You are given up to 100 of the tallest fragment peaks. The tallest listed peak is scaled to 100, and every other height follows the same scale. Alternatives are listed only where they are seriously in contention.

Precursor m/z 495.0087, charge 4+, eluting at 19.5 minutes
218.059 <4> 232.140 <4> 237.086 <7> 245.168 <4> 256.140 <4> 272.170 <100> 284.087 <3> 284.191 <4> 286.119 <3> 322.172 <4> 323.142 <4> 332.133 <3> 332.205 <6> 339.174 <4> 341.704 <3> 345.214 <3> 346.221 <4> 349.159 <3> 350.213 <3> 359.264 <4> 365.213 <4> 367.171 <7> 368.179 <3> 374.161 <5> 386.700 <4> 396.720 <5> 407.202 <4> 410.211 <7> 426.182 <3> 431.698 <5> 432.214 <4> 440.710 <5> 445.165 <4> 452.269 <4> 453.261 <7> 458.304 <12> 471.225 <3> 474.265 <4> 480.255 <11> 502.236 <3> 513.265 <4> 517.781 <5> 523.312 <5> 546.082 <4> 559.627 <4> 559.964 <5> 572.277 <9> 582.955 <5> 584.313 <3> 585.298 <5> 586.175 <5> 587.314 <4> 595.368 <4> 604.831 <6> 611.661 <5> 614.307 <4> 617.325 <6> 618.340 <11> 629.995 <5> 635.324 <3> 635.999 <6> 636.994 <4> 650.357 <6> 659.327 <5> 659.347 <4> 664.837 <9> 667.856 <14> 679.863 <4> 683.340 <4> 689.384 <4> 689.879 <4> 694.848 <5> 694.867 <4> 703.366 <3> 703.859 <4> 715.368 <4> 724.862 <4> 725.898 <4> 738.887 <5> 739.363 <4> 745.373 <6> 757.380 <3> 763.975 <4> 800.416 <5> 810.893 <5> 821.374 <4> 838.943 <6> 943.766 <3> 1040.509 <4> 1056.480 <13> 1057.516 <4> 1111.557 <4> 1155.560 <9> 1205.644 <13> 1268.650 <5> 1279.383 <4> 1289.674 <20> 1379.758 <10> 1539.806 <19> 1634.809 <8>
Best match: AGATHLVC(+57.02)GRPITAANDPR (0.99)
Elemental formula: C82H137N29O26S
Precursor error: +2.4 ppm
Intensity explained: 33%
Backbone bonds with an ion: 10 of 18
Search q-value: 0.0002
Source protein: Orotidine 5'-phosphate decarboxylase (pyrF, B8GXJ5)
Residues: 202-220
Taxon: Caulobacter vibrioides
Order not fixed by the main ion series: G2-T4, L6-V7, G9-I12, N16-D17, P18-R19
Annotation: 272.17 [y2+] | 367.17 [internal GATH] | 374.16 [internal C(+57.02)GR] | 559.63 [y15+++] | 559.96 [y15+++ iso1] | 572.28 [y5+] | 584.31 [y11++] | 617.33 [b12++] | 636.00 [y18+++] | 650.36 [b7+] | 659.35 [b13-NH3++] | 667.86 [b13++] | 694.87 [b14-NH3++] | 703.37 [b14++] | 738.89 [b15++] | 838.94 [y15++] | 1539.81 [y14+]

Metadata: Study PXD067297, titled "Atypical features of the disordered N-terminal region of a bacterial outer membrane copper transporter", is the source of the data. Sample source (organism): Caulobacter vibrioides NA1000. Sample conditions: strain: NA1000; medium: PYE. Digestion protease: trypsin. MS used: timsTOF Pro.